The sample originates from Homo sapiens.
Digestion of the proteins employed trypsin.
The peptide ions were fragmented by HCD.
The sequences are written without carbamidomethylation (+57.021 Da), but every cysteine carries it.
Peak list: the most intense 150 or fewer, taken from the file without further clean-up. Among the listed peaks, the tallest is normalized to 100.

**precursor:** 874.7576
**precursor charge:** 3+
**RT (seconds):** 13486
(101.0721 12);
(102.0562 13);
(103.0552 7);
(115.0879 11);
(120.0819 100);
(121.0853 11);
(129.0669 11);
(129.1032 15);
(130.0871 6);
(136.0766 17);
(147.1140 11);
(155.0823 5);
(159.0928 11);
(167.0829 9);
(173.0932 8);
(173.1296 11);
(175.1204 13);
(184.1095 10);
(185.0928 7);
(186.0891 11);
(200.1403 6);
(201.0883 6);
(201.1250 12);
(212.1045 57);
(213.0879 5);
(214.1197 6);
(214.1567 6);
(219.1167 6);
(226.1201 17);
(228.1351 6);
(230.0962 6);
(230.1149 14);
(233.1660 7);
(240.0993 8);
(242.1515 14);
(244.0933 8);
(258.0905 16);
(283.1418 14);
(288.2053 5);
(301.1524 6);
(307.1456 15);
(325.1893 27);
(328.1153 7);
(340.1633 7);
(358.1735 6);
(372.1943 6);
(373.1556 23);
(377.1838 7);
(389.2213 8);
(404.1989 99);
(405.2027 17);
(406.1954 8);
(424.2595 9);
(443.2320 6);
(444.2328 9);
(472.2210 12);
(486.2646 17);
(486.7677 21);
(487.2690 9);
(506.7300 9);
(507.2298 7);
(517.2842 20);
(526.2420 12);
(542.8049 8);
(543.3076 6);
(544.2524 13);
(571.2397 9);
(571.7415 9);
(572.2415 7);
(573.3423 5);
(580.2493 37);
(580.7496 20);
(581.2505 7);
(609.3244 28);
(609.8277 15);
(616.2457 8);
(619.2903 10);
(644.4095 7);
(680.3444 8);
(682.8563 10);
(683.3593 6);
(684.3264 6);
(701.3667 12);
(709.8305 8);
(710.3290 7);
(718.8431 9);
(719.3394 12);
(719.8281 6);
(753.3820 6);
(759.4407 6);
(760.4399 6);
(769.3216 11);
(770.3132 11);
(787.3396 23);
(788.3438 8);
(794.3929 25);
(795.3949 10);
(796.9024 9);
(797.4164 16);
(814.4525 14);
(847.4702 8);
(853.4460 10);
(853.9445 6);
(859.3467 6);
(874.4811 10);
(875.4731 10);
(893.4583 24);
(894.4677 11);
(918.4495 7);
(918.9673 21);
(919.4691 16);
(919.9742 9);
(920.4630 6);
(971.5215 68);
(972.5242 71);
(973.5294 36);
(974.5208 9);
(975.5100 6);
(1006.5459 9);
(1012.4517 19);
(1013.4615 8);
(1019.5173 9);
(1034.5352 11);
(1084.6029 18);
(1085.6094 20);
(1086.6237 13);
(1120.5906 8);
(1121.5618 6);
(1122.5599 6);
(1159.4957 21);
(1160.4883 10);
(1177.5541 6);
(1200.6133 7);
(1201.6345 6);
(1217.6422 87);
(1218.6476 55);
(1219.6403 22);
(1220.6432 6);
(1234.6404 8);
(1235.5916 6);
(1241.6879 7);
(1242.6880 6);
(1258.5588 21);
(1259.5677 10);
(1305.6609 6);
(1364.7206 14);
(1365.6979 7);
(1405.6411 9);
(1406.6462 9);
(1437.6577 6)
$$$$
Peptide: AGTAGWNEPQM(ox)VFPNIVNYLPCK
Match probability: 0.99
Formula: C118H176N30O34S2
Protein match: Actin-like protein 8 (ACTL8, Q9H568)
Location: 17-39
Organism: Homo sapiens
Measured neutral mass: 2621.251 Da
Assignments: 147.1140: y1, 307.1456: y2, 404.1989: y3, 517.2842: y4, 680.3444: y5, 794.3929: y6, 893.4583: y7, 1006.5459: y8, 1120.5906: y9, 1217.6422: y10, 609.3244: y10++, 1364.7206: y11, 682.8563: y11++, 129.0669: b2, 230.1149: b3, 301.1524: b4, 358.1735: b5, 544.2524: b6, 787.3396: b8, 1012.4517: b10, 1159.4957: b11, 1258.5588: b12, 1405.6411: b13, 129.1032: y1-H2O, 130.0871: y1-NH3, 1200.6133: y10-NH3, 212.1045: b3-H2O, 283.1418: b4-H2O, 340.1633: b5-H2O, 526.2420: b6-H2O, 769.3216: b8-H2O, 770.3132: b8-NH3, 101.0721: a2, 155.0823: internal TA-H2O, 173.0932: internal TA, 200.1403: internal NI-CO, 214.1197: internal VN, 226.1201: internal PQ, 228.1351: internal NI, 230.0962: internal PC-CO, 244.0933: internal NE, 258.0905: internal PC, 325.1893: internal PNI, 373.1556: internal PQM(ox), 377.1838: internal VNY, 424.2595: internal PNIV, 619.2903: internal PQM(ox)VF, 701.3667: internal PNIVNY, 102.0562: immonium E, 120.0819: immonium F, 136.0766: immonium Y, 159.0928: immonium W, 121.0853: immonium F iso1, 405.2027: y3 iso1, 609.8277: y10++ iso1, 683.3593: y11++ iso1, 788.3438: b8 iso1, 795.3949: y6 iso1, 894.4677: y7 iso1, 1013.4615: b10 iso1, 1218.6476: y10 iso1, 1219.6403: y10 iso2, 1220.6432: y10 iso3, 1259.5677: b12 iso1, 1406.6462: b13 iso1